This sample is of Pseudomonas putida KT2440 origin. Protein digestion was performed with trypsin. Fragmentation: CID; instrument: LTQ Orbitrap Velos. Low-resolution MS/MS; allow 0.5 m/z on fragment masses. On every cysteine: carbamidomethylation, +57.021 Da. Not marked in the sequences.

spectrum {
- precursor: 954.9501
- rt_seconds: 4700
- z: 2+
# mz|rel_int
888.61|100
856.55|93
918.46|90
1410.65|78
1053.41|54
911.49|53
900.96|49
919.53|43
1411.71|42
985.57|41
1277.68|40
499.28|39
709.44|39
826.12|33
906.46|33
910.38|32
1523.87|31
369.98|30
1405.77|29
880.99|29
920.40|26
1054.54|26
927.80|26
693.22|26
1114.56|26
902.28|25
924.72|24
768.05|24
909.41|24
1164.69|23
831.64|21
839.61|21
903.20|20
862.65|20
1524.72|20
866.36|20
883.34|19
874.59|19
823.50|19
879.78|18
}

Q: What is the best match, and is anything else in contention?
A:
  AWQLPLFEEYQEQLD [99%]

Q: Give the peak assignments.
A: 499.28 b4; 709.44 b6; 856.55 b7; 985.57 b8; 1053.41 y8; 1054.54 y8 isotope; 1114.56 b9; 1277.68 b10; 1405.77 b11; 1410.65 y11; 1411.71 y11 isotope; 1523.87 y12; 1524.72 y12 isotope